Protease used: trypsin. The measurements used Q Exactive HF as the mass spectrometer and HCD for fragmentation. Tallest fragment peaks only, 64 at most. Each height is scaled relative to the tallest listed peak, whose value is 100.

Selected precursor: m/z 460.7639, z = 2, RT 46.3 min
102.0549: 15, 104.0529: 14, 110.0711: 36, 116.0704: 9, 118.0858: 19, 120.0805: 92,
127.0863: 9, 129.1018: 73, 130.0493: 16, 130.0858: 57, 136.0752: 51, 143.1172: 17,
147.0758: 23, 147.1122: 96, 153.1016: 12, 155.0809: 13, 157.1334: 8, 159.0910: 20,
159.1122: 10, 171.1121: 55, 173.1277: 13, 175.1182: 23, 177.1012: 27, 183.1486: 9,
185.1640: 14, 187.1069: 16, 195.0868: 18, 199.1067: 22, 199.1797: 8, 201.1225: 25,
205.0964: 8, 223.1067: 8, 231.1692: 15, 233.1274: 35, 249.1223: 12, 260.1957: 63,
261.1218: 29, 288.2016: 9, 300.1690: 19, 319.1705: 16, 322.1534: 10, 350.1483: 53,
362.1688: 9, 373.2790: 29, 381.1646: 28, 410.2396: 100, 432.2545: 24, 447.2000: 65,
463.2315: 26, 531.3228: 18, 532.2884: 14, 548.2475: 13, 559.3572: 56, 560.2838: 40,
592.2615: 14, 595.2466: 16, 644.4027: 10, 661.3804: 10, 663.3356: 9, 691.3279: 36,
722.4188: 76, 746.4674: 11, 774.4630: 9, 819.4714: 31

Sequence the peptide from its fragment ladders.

For the precursor at m/z 460.7639 in charge state 2+, the neutral mass is 919.513 Da.

Reading the y ions from the C-terminus, with water plus a proton (19.018) as the start:
y1 147.1122: +128.0944 = K
y2 260.1957: +113.0835 = L/I
y3 373.2790: +113.0833 = L/I
y4 559.3572: +186.0782 = W
y5 722.4188: +163.0616 = Y
y6 819.4714: +97.0526 = P
From the final y ion to the whole peptide (MH+): 101.05 = T

The b series goes from the N-terminus, and its starting value is a proton (1.007):
b2 199.1067: +198.0994 = maybe P + T; order not shown
b3 362.1688: +163.0621 = Y
b4 548.2475: +186.0787 = W
Going from the last b ion to the whole peptide (MH+ minus water): 354.26 = unidentified residues

Peptide match TPYWIIK; calc. mass 919.517 Da. The steps do not tell L from I, so the letters chosen there are not shown by the ladders.

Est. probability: 99%
Peaks accounted for:
- 129.1018: y1-H2O
- 130.0858: y1-NH3
- 136.0752: imm Y
- 147.1122: y1
- 159.0910: imm W
- 171.1121: a2
- 199.1067: b2
- 260.1957: y2
- 362.1688: b3
- 373.2790: y3
- 410.2396: y6^2
- 447.2000: int. PYW
- 463.2315: int. YWI
- 548.2475: b4
- 559.3572: y4
- 560.2838: int. PYWI
- 722.4188: y5
- 819.4714: y6